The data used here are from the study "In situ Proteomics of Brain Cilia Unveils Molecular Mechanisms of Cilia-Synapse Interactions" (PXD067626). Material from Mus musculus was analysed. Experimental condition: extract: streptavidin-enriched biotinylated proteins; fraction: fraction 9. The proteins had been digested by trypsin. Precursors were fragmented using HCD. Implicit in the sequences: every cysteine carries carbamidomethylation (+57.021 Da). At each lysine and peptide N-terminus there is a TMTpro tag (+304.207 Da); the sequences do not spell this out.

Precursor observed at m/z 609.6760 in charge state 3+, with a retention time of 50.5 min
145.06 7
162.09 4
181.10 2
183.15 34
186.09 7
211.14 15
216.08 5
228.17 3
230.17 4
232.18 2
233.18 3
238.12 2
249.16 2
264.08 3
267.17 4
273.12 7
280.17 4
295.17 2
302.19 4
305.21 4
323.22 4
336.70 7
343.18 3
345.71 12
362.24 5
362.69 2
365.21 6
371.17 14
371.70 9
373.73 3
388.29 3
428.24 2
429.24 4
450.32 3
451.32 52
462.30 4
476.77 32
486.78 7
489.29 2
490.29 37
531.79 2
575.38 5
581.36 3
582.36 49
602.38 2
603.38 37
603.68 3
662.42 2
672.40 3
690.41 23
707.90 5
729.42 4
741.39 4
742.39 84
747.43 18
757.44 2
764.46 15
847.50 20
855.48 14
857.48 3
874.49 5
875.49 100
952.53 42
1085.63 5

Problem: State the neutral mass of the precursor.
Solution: 1826.006 Da, from (m/z − 1.00728) × 3.

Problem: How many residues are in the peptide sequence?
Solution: 11 residues long.

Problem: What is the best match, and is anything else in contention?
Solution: GQLSGQPLCMK
Assignment confidence: 0.99
Could also be: none in contention

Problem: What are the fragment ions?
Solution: 145.06 internal-SG | 183.15 internal-PL-CO | 186.09 internal-GQ | 211.14 internal-PL | 273.12 internal-SGQ | 305.21 cleaved tag | 362.24 b1 | 371.17 internal-PLC | 371.70 y3 2+ | 428.24 y4 2+ | 451.32 y1 | 462.30 a2 | 476.77 y5 2+ | 490.29 b2 | 575.38 a3 | 582.36 y2 | 603.38 b3 | 662.42 a4 | 672.40 b4-H2O | 690.41 b4 | 729.42 b5-H2O | 742.39 y3 | 747.43 b5 | 847.50 a6 | 855.48 y4 | 857.48 b6-H2O | 875.49 b6 | 952.53 y5 | 1085.63 b8

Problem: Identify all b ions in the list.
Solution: b1, b2, b3, b4, b5, b6 and b8.